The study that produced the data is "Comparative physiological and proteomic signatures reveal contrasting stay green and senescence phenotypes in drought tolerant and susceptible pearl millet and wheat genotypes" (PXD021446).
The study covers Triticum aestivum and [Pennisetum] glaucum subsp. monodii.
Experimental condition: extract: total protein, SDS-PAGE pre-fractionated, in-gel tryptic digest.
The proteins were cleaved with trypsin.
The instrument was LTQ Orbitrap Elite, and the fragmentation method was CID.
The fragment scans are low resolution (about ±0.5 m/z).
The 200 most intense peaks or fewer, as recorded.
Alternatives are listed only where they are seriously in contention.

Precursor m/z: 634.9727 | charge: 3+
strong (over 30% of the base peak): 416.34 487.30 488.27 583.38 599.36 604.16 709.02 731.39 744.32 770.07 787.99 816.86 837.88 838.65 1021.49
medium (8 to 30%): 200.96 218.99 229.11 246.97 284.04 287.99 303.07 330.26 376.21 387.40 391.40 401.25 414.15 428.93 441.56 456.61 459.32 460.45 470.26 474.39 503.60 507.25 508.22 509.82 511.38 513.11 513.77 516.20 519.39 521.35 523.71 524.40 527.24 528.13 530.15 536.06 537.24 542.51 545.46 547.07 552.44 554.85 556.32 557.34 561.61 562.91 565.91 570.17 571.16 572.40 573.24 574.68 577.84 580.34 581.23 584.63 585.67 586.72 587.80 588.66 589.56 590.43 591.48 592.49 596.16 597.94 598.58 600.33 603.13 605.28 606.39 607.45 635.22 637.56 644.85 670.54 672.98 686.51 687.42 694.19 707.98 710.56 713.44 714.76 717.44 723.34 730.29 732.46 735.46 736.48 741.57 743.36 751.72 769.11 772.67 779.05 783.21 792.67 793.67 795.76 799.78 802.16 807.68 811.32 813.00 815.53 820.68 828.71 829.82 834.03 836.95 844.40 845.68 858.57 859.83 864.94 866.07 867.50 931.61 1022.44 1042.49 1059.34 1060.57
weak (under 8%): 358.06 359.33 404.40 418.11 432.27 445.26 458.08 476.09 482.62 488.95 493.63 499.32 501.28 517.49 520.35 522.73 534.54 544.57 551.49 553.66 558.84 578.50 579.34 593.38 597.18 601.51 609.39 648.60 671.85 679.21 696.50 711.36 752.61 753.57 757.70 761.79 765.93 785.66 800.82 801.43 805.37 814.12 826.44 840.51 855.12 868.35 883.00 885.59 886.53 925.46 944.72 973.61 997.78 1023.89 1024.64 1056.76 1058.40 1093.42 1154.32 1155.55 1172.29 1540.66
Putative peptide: DITADDK[Carbamyl]QELDEALQR
Certainty: more likely than not, 75%
Competing matches: anything else [less likely, 25%]
Observed mass: 1901.896 Da
Fragment annotation:
303.07,y2 +QR
416.34,y3 +L
487.30,y4 +A
731.39,y6 +DE
844.40,y7 +L
973.61,y8 +E
551.49,y9^2+ +Q
837.88,y14^2+
229.11,b2 +DI
330.26,b3 +T
401.25,b4 +A
516.20,b5 +D
1059.34,b9
530.15,b9^2+
586.72,b10^2+ +L
709.02,b12^2+ +DE
744.32,b13^2+ +A
864.94,b15^2+ +LQ
599.36,y5-17
826.44,y7-18
732.46,y6 isotope